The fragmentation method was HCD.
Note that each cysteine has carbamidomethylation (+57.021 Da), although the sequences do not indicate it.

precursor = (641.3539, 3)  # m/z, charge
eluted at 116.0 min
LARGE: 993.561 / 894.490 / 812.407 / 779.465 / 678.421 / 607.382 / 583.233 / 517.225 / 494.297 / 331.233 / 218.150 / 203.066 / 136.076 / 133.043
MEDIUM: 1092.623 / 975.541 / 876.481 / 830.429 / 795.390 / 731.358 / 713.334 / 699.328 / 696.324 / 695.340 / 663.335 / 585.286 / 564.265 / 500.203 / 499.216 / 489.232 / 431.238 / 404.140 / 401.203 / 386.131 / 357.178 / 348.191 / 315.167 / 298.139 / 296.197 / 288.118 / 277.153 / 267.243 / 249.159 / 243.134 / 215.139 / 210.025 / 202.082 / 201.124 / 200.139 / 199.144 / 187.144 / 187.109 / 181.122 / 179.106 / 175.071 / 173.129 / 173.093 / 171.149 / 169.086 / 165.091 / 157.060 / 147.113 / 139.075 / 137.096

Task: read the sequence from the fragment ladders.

Precursor m/z = 641.3539, charge = 3+, neutral mass = 1921.040 Da.

y series, read from the C-terminus, beginning at water plus a proton (19.018):
y1 147.113: +128.095 = K
y2 218.150: +71.037 = A
y3 331.233: +113.083 = L/I
y4 494.297: +163.064 = Y
y5 607.382: +113.085 = L/I
y6 678.421: +71.039 = A
y7 779.465: +101.044 = T
y8 894.490: +115.025 = D
y9 993.561: +99.071 = V
y10 1092.623: +99.062 = V
MH+ minus the last y ion: 829.42 = an unread stretch

Start at 1.007 (a proton) and follow the b series from the N-terminus:
b2 203.066: +202.059 = a gap that may be A + M, or D + S (this step gives no order)
b4 404.140: +201.074 = a gap that may be N + S (this step gives no order)
b5 517.225: +113.085 = L/I
b7 731.358: +214.133 = a gap that may be L/I + T (this step gives no order)
b8 830.429: +99.071 = V

Result: [gap 202.059][gap 201.074]L[gap 214.133]VVVDTALYLAK, incomplete where a mass is shown. Any L could be I.

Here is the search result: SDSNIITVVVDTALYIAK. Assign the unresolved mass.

SD weighs 202.059, for the gap of 202.059.
SN weighs 201.075, for the gap of 201.074.
IT weighs 214.132, for the gap of 214.133.
Its calculated mass is 1921.041 Da, and the precursor gives 1921.040.

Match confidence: near certain
Fragment matches: immonium Y = 136.08; y1 = 147.11; int. VV-CO = 171.15; int. TA = 173.09; a2 = 175.07; int. IT-CO = 187.14; int. VV = 199.14; y2-H2O = 200.14; y2-NH3 = 201.12; int. SN = 202.08; b2 = 203.07; int. IT = 215.14; y2 = 218.15; int. LY-CO = 249.16; int. LY = 277.15; int. DTA = 288.12; int. SNI = 315.17; y3 = 331.23; int. ALY = 348.19; b4-H2O = 386.13; int. DTAL = 401.20; b4 = 404.14; a5 = 489.23; y4 = 494.30; b5-H2O = 499.22; b5-NH3 = 500.20; b5 = 517.23; y5 = 607.38; y6 = 678.42; b7 = 731.36; y7 = 779.47; b8-H2O = 812.41; b8 = 830.43; y8-H2O = 876.48; y8 = 894.49; y9-H2O = 975.54; y9 = 993.56; y10 = 1092.62